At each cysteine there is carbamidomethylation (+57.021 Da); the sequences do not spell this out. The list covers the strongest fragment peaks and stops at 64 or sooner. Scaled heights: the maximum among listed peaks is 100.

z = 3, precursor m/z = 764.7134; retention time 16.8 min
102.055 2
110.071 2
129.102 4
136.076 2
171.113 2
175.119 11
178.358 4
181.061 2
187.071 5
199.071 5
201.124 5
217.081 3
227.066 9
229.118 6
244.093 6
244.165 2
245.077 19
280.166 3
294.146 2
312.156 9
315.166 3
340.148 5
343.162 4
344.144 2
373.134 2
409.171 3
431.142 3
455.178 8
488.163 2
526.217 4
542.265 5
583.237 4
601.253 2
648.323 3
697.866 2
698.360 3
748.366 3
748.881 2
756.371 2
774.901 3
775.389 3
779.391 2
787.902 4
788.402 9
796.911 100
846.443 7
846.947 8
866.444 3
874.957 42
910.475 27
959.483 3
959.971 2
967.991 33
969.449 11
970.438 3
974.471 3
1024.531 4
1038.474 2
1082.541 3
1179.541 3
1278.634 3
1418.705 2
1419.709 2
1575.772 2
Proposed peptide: EDIDAGVPTVVARPNSEHTER (99%)
Chemical formula: C95H154N30O36; Mass error: +1.8 ppm; Explained intensity: 82%; Cleavages seen: 11 of 20; Organism: Vibrio cholerae
Marked peaks:
ion	m/z
y14 2+	796.911
y16 2+	874.957
y18 2+	967.991
y17 2+	910.475
b2	245.077
y8	969.449
y1	175.119
b2-H2O	227.066
y14-NH3 2+	788.402
y15 2+ isotope	846.947
b4-H2O	455.178
y15 2+	846.443
internal DI	229.118
internal DAG	244.093
y4	542.265
internal TV	201.124
internal DA	187.071
b3-H2O	340.148
b6-H2O	583.237
b5-H2O	526.217
y19 2+	1024.531
internal DAGV	343.162
y14-H2O 2+	787.902
y18-NH3 2+	959.483
y11 2+	648.323
y10-NH3	1179.541
a2	217.081
y16-NH3 2+	866.444
y11-NH3	1278.634
y12 2+	697.866
b6	601.253
Imm-H	110.071
internal DID	344.144
internal VA	171.113
y14-NH3	1575.772
a1	102.055

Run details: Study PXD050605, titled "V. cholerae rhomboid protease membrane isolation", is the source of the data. The sample was obtained from Vibrio cholerae O1 biovar El Tor str. N16961. The sample: strain: N16961; material: membrane fraction; fraction: gel band 10. Proteins were cut into peptides with trypsin. Source instrument: Orbitrap Fusion Lumos.